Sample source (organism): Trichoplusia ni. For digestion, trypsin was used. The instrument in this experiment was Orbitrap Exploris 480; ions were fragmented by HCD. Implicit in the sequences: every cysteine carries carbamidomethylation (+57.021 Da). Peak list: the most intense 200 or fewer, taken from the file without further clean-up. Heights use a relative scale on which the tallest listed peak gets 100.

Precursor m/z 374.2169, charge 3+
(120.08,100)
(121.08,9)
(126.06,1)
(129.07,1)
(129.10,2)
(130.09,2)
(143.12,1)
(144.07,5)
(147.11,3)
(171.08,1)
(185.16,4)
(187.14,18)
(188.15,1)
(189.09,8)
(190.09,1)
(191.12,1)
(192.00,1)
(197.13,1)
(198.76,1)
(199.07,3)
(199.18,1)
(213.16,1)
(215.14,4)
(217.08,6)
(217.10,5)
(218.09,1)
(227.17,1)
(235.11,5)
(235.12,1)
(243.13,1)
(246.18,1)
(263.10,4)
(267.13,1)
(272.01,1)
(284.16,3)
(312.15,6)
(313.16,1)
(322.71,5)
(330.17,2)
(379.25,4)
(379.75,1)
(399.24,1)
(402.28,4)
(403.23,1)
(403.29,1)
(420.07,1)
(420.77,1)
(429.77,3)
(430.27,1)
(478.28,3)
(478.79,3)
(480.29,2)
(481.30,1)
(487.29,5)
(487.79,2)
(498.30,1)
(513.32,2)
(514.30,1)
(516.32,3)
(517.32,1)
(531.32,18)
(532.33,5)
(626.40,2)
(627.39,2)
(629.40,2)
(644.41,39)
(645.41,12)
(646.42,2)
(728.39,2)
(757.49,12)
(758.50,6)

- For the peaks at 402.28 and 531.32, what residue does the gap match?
  Difference 129.04, in line with glutamate (E) (residue mass 129.04).

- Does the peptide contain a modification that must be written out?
  No reportable modification.

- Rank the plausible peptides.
  FDTLLERVK
Reliability: 0.99

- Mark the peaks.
  120.08 imm F, 121.08 imm F isotope, 129.10 y1-H2O, 130.09 y1-NH3, 147.11 y1, 187.14 internal-TL-CO, 188.15 internal-TL-CO isotope, 189.09 internal-DT-CO, 190.09 internal-DT-CO isotope, 197.13 internal-TL-H2O, 199.07 internal-DT-H2O, 199.18 internal-LL-CO, 215.14 internal-TL, 217.08 internal-DT, 218.09 internal-DT isotope, 227.17 internal-LL, 235.11 a2, 243.13 internal-LE, 246.18 y2, 263.10 b2, 312.15 internal-DTL-H2O, 313.16 internal-DTL-H2O isotope, 322.71 y5++, 330.17 internal-DTL, 379.25 y6++, 379.75 y6++ isotope, 399.24 internal-LER, 402.28 y3, 403.29 y3 isotope, 420.77 y7-H2O++, 429.77 y7++, 430.27 y7++ isotope, 478.28 y8-H2O++, 478.79 y8-H2O++ isotope, 487.29 y8++, 487.79 y8++ isotope, 498.30 internal-LERV, 513.32 y4-H2O, 514.30 y4-NH3, 531.32 y4, 532.33 y4 isotope, 626.40 y5-H2O, 627.39 y5-NH3, 644.41 y5, 645.41 y5 isotope, 646.42 y5 2nd isotope, 757.49 y6, 758.50 y6 isotope

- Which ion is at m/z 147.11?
  The identity of the m/z 147.11 peak is y1: the last residue (K), charge 1+.

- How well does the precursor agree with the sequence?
  A theoretical m/z of 374.2169 puts the error at +0.1 ppm.

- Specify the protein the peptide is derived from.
  Eukaryotic translation initiation factor 4 gamma 3 isoform X1 (LOC113495640, A0A7E5VPR5), residues 1026 to 1034.